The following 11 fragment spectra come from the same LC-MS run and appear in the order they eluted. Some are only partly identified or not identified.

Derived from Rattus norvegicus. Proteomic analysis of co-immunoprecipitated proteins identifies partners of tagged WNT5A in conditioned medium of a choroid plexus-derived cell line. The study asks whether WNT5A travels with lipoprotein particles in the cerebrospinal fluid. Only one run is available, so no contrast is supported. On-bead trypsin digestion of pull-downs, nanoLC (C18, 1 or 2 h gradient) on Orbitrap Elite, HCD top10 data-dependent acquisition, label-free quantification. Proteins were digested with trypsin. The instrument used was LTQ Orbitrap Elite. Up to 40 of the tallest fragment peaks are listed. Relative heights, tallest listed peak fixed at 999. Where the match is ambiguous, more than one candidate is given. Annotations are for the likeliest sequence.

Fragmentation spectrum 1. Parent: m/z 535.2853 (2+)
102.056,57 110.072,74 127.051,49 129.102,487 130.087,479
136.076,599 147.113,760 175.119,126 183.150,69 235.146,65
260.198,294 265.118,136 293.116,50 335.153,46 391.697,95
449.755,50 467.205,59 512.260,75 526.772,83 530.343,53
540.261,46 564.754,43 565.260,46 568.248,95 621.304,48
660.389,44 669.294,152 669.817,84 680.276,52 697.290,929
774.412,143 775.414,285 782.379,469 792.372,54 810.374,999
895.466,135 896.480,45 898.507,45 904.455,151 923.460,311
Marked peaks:
147.113  y1
260.198  y2
898.507  y7
449.755  y7++
467.205  b4
568.248  b5
697.290  b6
810.374  b7
923.460  b8
129.102  y1-H2O
130.087  y1-NH3
792.372  b7-H2O
669.294  a6
782.379  a7
895.466  a8
526.772  p-NH3++
102.056  E immonium
110.072  H immonium
Likeliest peptide: GNTH(cam)TEILK
Reliability: likely, 65%
Runners-up: GNTHTE(cam)ILK - unlikely, 5%
These differ only in where the modification sits.

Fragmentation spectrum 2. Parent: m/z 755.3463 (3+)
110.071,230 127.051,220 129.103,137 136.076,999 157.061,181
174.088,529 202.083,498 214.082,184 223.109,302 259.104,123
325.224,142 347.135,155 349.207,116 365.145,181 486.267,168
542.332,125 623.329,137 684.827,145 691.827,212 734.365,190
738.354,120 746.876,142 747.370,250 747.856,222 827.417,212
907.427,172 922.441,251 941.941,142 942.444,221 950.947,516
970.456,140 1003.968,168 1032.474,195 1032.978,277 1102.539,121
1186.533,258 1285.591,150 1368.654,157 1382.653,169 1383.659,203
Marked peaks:
349.207  y3
486.267  y4
623.329  y5
202.083  b2
365.145  b3
129.103  y1-H2O
941.941  y16-NH3++
347.135  b3-H2O
174.088  a2
110.071  H immonium
136.076  Y immonium
942.444  y16-NH3++ isotope
Likeliest peptide: NSYSC(cam)SVVHEGLH(cam)NHHTTK
Reliability: unlikely, 15%
Runners-up: NSYSC(cam)SVVH(cam)EGLHNHHTTK - unlikely, 10%; NSYSC(cam)SVVHEGLHNH(cam)HTTK - unlikely, 5%
These differ only in where the modification sits.

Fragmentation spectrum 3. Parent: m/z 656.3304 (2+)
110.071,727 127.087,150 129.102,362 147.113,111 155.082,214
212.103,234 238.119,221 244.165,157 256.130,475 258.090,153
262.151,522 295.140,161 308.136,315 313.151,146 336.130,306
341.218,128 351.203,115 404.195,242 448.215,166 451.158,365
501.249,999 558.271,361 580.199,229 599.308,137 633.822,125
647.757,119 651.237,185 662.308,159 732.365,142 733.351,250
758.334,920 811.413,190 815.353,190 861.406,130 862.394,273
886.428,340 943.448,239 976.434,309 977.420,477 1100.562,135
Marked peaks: none made
Likeliest peptide: unidentified

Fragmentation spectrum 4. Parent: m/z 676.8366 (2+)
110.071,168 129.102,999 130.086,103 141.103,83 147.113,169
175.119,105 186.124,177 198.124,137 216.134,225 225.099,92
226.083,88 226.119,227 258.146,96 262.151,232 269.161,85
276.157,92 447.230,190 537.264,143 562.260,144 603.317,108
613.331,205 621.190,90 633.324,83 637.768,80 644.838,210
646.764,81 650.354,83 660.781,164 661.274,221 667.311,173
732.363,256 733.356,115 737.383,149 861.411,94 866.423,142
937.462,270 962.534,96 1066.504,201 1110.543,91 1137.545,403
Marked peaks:
147.113  y1
667.311  y5
1110.543  y8
129.102  y1-H2O
130.086  y1-NH3
603.317  y5-CH4SO
226.119  b2-NH3
644.838  p-CH4SO++
Likeliest peptide: GK(cam)WEKPFEM(ox)K
Reliability: unlikely, 30%
Runners-up: GKWEK(cam)PFEM(ox)K - unlikely, 5%
These differ only in where the modification sits.

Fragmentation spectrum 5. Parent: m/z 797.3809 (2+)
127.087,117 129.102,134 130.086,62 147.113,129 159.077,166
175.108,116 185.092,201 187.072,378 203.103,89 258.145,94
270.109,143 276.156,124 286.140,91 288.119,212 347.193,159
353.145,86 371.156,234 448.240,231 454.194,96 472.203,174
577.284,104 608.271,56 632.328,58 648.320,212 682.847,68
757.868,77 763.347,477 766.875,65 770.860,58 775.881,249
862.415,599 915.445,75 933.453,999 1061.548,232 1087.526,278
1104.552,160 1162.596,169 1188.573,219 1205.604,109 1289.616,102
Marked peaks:
147.113  y1
276.156  y2
347.193  y3
448.240  y4
577.284  y5
648.320  y6
763.347  y7
862.415  y8
933.453  y9
1104.552  y10
1205.604  y11
187.072  b2
288.119  b3
129.102  y1-H2O
130.086  y1-NH3
258.145  y2-H2O
915.445  y9-H2O
1087.526  y10-NH3
1188.573  y11-NH3
1289.616  y12-NH3
270.109  b3-H2O
371.156  b4-H2O
472.203  b5-H2O
159.077  a2
175.108  internal TT-CO
185.092  internal TT-H2O
203.103  internal TT
286.140  internal AVD
Likeliest peptide: GETTTK(carb)AVDAETAEK
Reliability: probable, 90%

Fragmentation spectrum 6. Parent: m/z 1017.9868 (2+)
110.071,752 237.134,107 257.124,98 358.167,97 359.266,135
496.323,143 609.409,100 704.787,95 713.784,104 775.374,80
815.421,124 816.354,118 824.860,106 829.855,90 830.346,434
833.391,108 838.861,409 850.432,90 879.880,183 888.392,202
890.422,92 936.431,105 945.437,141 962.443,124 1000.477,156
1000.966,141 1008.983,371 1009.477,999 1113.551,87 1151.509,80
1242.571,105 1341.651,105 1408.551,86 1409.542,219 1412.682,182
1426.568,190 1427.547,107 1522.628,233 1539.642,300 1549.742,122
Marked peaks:
359.266  y3
496.323  y4
609.409  y5
1113.551  y9
1242.571  y10
1341.651  y11
1412.682  y12
1549.742  y13
775.374  y13++
257.124  b2
358.167  b3
1151.509  b10
1426.568  b12
713.784  b12++
1539.642  b13
838.861  b14++
888.392  b15++
945.437  y16-NH3++
962.443  b9-NH3
1408.551  b12-H2O
1409.542  b12-NH3
704.787  b12-H2O++
1522.628  b13-NH3
829.855  b14-H2O++
830.346  b14-NH3++
879.880  b15-NH3++
936.431  b16-NH3++
1008.983  p-H2O++
1009.477  p-NH3++
237.134  internal HV
110.071  H immonium
Likeliest peptide: QQTQHAVEGD(cam)C(cam)DIHVLK
Reliability: possible, 60%
Runners-up: QQTQHAVE(cam)GDC(cam)DIHVLK - unlikely, 10%; QQTQHAVEGDC(cam)D(cam)IHVLK - unlikely, 5%
These differ only in where the modification sits.

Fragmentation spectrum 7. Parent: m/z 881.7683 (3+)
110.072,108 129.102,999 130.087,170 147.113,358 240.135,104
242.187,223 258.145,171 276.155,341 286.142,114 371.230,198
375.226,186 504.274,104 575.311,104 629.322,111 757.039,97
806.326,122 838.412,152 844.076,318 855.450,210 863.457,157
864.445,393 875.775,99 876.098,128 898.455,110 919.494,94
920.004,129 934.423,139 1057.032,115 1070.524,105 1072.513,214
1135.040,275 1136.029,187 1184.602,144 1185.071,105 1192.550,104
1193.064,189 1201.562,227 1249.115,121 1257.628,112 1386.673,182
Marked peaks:
147.113  y1
276.155  y2
375.226  y3
504.274  y4
575.311  y5
1072.513  y9
855.450  y14++
919.494  y15++
1057.032  y17++
1201.562  y19++
844.076  y20+++
242.187  b2
371.230  b3
806.326  b6
934.423  b7
1257.628  b10
629.322  b10++
1386.673  b11
898.455  b14++
1070.524  b17++
1135.040  b18++
1249.115  b20++
129.102  y1-H2O
130.087  y1-NH3
258.145  y2-H2O
1192.550  y19-H2O++
1193.064  y19-NH3++
875.775  p-H2O+++
876.098  p-NH3+++
110.072  H immonium
Likeliest peptide: LKEC(cam)C(cam)DKPLLEK(cam)SHC(cam)IAEVEK
Reliability: likely, 70%

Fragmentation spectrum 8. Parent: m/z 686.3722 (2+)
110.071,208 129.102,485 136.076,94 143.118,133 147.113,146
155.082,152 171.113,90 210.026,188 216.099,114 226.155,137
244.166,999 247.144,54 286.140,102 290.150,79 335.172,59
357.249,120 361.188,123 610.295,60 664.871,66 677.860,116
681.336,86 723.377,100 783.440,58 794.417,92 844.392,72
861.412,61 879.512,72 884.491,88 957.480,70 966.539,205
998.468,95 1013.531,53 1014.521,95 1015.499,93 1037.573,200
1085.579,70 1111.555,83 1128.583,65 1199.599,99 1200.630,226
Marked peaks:
147.113  y1
244.166  y2
357.249  y3
879.512  y8
966.539  y9
1037.573  y10
1200.630  y11
335.172  b2
1015.499  b9
1128.583  b10
129.102  y1-H2O
226.155  y2-H2O
861.412  b8-NH3
998.468  b9-NH3
1111.555  b10-NH3
677.860  p-NH3++
110.071  H immonium
136.076  Y immonium
Likeliest peptide: (carb)-KYASSANLHLPK
Reliability: likely, 70%
Runners-up: K(carb)YASSANLHLPK - unlikely, 20%
These differ only in where the modification sits.

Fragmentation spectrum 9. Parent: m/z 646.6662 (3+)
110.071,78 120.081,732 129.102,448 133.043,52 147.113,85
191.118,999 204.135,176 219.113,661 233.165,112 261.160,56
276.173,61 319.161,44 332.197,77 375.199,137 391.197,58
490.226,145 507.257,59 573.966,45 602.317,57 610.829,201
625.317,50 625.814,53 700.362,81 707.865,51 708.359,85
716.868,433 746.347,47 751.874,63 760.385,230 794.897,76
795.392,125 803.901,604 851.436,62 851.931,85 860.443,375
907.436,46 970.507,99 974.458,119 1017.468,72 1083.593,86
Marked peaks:
147.113  y1
204.135  y2
375.199  y4
490.226  y5
700.362  y7
970.507  y9
1083.593  y10
610.829  y11++
716.868  y13++
760.385  y14++
803.901  y15++
860.443  y16++
573.966  y16+++
219.113  b2
332.197  b3
129.102  y1-H2O
602.317  y11-NH3++
707.865  y13-H2O++
708.359  y13-NH3++
751.874  y14-NH3++
794.897  y15-H2O++
795.392  y15-NH3++
851.436  y16-H2O++
851.931  y16-NH3++
191.118  a2
233.165  internal FL-CO
261.160  internal FL
110.071  H immonium
120.081  F immonium
Likeliest peptide: AFLSSPDHLNRPIN(deam)GNGK
Reliability: probable, 90%
Runners-up: AFLSSPDHLNRPINGN(deam)GK - unlikely, 5%
These differ only in where the modification sits.

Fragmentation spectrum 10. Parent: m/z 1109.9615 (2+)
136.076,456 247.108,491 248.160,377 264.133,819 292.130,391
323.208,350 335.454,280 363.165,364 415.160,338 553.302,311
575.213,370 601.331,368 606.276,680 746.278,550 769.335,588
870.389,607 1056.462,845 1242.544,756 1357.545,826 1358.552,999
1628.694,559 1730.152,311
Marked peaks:
248.160  y2
606.276  y5
769.335  y6
870.389  y7
1056.462  y8
1242.544  y10
1357.545  y11
292.130  b2
363.165  b3
575.213  b5-NH3
746.278  b7-NH3
264.133  a2
415.160  internal ANDN
136.076  Y immonium
1358.552  y11 isotope
Likeliest peptide: QYANDNGVDGEWTYDD(cam)ATK
Reliability: unlikely, 35%
Runners-up: QYANDNGVDGEWTYD(cam)DATK - unlikely, 35%
These differ only in where the modification sits.

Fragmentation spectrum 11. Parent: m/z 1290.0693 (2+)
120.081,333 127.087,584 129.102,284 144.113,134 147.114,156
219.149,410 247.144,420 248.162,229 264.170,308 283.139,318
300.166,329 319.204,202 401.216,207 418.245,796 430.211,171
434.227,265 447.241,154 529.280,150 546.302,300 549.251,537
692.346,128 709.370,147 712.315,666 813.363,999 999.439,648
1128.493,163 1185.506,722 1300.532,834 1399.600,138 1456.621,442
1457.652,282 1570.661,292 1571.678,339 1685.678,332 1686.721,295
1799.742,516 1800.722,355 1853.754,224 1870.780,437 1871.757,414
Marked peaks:
147.114  y1
248.162  y2
434.227  y4
549.251  y5
712.315  y6
813.363  y7
999.439  y8
1128.493  y9
1185.506  y10
1300.532  y11
1399.600  y12
1456.621  y13
1570.661  y14
1685.678  y15
1799.742  y16
1870.780  y17
247.144  b2
418.245  b3
546.302  b4
709.370  b5
129.102  y1-H2O
1853.754  y17-NH3
401.216  b3-NH3
529.280  b4-NH3
692.346  b5-NH3
219.149  a2
300.166  internal K(carb)Q
120.081  F immonium
Likeliest peptide: VFK(carb)QYANDNGVDGEWTYDDATK
Reliability: probable, 85%